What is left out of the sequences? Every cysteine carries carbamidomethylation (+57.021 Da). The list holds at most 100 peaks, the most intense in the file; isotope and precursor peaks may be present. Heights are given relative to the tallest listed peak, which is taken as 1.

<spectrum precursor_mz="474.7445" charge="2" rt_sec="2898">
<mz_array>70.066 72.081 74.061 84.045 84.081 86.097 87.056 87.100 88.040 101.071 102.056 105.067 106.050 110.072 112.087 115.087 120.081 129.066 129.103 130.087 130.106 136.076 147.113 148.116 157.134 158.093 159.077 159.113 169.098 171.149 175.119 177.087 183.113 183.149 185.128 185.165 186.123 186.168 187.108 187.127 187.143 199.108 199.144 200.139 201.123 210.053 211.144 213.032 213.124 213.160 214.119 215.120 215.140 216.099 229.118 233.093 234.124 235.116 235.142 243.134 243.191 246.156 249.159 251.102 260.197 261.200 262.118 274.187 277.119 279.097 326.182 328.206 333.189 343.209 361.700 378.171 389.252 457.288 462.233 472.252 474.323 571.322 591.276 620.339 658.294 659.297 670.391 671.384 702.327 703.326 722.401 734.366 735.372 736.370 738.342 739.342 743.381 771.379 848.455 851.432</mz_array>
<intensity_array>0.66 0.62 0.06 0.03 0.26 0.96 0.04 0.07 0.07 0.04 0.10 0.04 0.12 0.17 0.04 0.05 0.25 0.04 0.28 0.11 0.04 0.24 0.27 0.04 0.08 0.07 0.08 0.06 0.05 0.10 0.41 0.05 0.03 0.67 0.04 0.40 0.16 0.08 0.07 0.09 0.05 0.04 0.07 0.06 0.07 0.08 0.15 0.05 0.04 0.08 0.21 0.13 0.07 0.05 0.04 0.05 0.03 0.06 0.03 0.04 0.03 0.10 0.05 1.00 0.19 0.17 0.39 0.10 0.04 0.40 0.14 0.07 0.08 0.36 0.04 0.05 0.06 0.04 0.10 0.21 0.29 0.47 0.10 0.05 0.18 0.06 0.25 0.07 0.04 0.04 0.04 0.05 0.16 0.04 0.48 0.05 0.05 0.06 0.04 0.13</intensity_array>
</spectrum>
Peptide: DYVVEPAR
Probability: 99%
Mods: none; Calculated monoisotopic mass: 947.4712 Da; Matched intensity: 35%; Cleavages seen: 6 of 7; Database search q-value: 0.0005; Species: Caenorhabditis elegans; Observed mass: 947.474 Da
Assignments:
175.119  y1
246.156  y2
343.209  y3
472.252  y4
571.322  y5
670.391  y6
279.097  b2
378.171  b3
158.093  y1-NH3
326.182  y3-NH3
88.040  a1
251.102  a2
70.066  immonium P
72.081  immonium V
84.045  immonium E-H2O
102.056  immonium E
112.087  immonium R-NH3
136.076  immonium Y

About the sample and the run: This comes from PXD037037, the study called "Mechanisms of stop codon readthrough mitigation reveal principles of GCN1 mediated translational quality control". The study covers Caenorhabditis elegans and Homo sapiens. Proteins were proteolysed with trypsin. Instrument and fragmentation method: Q Exactive HF, HCD.